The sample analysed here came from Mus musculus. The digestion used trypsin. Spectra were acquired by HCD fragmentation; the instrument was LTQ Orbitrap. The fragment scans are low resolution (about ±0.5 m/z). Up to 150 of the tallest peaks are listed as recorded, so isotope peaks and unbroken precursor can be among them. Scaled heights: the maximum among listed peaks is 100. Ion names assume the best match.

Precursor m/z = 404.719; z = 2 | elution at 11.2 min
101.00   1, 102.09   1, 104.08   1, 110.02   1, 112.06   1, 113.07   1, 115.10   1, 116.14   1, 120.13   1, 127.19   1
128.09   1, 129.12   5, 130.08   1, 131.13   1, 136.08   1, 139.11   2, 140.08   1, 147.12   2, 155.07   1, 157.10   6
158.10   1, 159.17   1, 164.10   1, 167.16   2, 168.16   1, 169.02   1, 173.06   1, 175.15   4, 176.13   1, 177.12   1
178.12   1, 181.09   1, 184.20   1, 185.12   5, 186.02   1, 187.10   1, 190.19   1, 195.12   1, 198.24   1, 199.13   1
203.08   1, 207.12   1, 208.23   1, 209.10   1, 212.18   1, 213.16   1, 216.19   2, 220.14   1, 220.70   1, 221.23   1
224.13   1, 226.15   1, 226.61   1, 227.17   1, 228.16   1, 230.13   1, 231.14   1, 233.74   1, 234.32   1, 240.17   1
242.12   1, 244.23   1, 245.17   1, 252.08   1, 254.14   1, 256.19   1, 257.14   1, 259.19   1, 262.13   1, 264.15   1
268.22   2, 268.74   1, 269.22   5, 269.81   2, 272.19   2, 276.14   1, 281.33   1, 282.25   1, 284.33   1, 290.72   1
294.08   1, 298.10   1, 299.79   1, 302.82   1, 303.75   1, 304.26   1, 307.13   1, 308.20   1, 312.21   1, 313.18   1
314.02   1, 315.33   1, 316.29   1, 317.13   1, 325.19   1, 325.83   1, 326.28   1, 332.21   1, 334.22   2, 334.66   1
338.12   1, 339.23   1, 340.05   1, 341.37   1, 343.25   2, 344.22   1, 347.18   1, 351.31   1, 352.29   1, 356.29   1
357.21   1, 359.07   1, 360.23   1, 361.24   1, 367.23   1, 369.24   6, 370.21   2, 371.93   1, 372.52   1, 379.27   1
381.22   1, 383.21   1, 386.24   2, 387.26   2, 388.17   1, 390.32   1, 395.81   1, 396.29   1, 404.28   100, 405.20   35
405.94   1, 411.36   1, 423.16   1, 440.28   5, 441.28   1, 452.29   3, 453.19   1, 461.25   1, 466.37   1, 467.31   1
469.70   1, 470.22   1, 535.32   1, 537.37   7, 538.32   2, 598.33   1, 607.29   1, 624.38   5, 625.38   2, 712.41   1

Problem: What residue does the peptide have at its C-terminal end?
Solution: Arginine, symbol R.

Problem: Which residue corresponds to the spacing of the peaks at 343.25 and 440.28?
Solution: Gap of 97.03 observed, consistent with residue mass 97.05 for proline (P).

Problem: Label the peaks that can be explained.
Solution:
- 175.15: y1
- 343.25: y3
- 440.28: y4
- 537.37: y5
- 269.22: y5^2
- 624.38: y6
- 185.12: b2
- 272.19: b3
- 369.24: b4
- 325.19: y3-H2O
- 167.16: b2-H2O
- 254.14: b3-H2O
- 157.10: a2
- 244.23: a3
- 370.21: b4 13C
- 441.28: y4 13C
- 538.32: y5 13C
- 625.38: y6 13C

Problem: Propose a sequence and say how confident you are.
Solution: SPSPPPAR
Confidence: 99%

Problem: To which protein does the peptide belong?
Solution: Serine/arginine repetitive matrix protein 1 (Srrm1, Q52KI8), residues 561 to 568.